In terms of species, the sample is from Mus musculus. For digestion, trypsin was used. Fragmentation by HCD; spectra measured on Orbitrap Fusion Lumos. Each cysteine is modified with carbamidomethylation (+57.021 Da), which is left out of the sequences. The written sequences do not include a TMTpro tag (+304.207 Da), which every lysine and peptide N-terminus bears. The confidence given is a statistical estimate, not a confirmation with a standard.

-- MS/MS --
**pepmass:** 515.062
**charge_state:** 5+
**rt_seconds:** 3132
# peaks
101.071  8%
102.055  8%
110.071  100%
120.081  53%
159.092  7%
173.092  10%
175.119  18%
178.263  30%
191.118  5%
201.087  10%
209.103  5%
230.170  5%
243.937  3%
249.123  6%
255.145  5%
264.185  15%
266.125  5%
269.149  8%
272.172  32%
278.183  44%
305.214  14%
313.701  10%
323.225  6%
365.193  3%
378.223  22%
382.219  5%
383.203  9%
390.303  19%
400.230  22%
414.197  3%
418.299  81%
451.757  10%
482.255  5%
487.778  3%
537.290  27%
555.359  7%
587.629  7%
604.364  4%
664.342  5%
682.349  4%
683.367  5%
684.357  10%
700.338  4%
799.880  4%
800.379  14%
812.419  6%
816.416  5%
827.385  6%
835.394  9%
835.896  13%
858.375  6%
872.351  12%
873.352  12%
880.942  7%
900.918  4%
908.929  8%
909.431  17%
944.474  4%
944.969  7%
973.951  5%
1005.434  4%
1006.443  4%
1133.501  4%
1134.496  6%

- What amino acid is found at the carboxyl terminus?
  Arginine, symbol R.

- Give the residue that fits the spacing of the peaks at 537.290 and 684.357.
  Observed difference: 147.067. Matching residue: phenylalanine (F). Residue mass: 147.068.

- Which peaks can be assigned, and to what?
  y1 175.119
y2 272.172
y3 400.230
y4 537.290
y4(2+) 269.149
y5 684.357
y6 812.419
y12(2+) 799.880
y13(2+) 835.394
y14(2+) 908.929
b1 418.299
b2 555.359
b2(2+) 278.183
b3(2+) 313.701
b4(2+) 378.223
b5(2+) 451.757
b10(3+) 482.255
b13(2+) 944.474
y2-17 255.145
y3-18 382.219
y3-17 383.203
a1 390.303
int. AE-28 173.092
int. AE 201.087
int. HA 209.103
int. HQ 266.125
imm. Q 101.071
imm. E 102.055
imm. H 110.071
imm. F 120.081
imm. W 159.092
whole tag 305.214
y13(2+) iso1 835.896
b13(2+) iso1 944.969

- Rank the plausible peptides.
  {"LHAEFAAERDWEQFHQPR": "99%"}

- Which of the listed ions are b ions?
  b1, b2, b3, b4, b5, b10 and b13.

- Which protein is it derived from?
  dCTP pyrophosphatase 1 (Dctpp1, Q9QY93), residues 37 to 54.

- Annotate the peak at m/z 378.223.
  m/z 378.223, ion b4(2+), the first 4 residues (LHAE), charge 2+.

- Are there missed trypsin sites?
  1: after R9.